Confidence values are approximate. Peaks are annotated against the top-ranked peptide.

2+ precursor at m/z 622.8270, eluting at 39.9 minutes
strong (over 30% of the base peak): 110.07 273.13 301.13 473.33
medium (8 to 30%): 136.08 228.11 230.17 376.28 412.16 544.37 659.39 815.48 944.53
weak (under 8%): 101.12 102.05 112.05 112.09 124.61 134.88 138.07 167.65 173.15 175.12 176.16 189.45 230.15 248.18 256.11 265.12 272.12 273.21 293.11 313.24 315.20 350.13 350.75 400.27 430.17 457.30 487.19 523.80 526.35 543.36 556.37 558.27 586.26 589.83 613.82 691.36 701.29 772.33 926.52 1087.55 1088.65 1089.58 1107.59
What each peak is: y1 +K[TMT6plex] (376.28), y2 +P (473.33), y3 +A (544.37), y4 +D (659.39), y6 +GV (815.48), y7 +E (944.53), y8 +Y (1107.59), b2 +HY (301.13), b3 +E (430.17), b4 +G (487.19), b5 +V (586.26), b6 +D (701.29), b7 +A (772.33), y3-H2O (526.35), y7-H2O (926.52), y8-H2O (1089.58), b3-H2O (412.16), a2 (273.13), a5 (558.27), prec-H2O 2+ (613.82), int. YE-CO (265.12), int. GVD (272.12), int. YE (293.11), int. YEG (350.13), Imm-E (102.05), Imm-H (110.07), Imm-Y (136.08), intact tag (230.17)
Assignment: HYEGVDAPK[TMT6plex] (prob. 0.99)
Elemental formula: C53[13C]4H86N13[15N]O17
Backbone bonds with an ion: 8 of 8
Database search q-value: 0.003
From protein: Haptoglobin (HP, Q2TBU0)
Location: 307-315
Organism: Bos taurus
Residues whose order the peaks leave open: none

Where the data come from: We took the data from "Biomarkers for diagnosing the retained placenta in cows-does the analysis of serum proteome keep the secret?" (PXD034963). The sample material stems from Bos taurus. Conditions of this sample: material: serum; time: 12-24 h after calving; mixed groups: retained placenta and physiologic puerperium samples plus pooled internal standard. Cleaved with trypsin. The spectra were recorded on Q Exactive.